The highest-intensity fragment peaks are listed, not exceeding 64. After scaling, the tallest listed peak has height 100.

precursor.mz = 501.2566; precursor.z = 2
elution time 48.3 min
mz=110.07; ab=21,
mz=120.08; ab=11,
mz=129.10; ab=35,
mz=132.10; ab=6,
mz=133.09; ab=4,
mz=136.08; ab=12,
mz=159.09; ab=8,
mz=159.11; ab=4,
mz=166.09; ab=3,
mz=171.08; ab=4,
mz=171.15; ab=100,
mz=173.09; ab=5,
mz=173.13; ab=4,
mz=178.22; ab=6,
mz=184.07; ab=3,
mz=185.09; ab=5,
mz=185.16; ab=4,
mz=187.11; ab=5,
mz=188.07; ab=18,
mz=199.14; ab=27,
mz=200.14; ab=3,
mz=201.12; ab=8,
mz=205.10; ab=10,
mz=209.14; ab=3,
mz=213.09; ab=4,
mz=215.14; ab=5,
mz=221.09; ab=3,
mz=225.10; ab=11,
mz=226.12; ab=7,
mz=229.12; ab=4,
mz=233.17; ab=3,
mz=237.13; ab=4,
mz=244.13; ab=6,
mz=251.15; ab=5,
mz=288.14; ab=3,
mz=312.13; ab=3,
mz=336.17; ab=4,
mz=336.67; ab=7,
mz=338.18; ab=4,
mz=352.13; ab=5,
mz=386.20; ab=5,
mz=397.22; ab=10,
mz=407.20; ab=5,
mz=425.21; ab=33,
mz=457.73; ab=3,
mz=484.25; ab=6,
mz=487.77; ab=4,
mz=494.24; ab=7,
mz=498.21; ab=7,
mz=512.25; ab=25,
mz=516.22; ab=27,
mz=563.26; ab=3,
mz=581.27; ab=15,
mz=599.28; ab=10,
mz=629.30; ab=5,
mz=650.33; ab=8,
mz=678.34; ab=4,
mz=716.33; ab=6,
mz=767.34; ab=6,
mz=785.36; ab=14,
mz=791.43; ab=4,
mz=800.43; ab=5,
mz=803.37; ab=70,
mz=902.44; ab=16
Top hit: VVSSIHSSW
ID confidence: secure
Modifications: none; Formula: C45H68N12O14; Calculated monoisotopic mass: 1000.4978 Da; Mass error: +0.9 ppm; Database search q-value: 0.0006; Observed mass: 1000.499 Da; Order taken from the database: H6-S8
Ion assignments: a2 at 171.15, y7 at 803.37, int SSIH at 425.21, y4 at 516.22, b2 at 199.14, imm. H at 110.07, y8 at 902.44, y7-H2O at 785.36, int HS at 225.10, y1 at 205.10, int SI at 201.12, imm. W at 159.09, y4-H2O at 498.21, y6 at 716.33, int VS at 187.11, y5 at 629.30, int IH at 251.15, int SIH at 338.18, int SI-CO at 173.13, int VS-CO at 159.11, int HSS at 312.13

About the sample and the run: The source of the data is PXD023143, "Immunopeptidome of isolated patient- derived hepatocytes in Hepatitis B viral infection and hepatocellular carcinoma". The sample derives from Homo sapiens. Prep note: protease digestion skipped. Note that the data were acquired on Orbitrap Fusion Lumos with HCD fragmentation.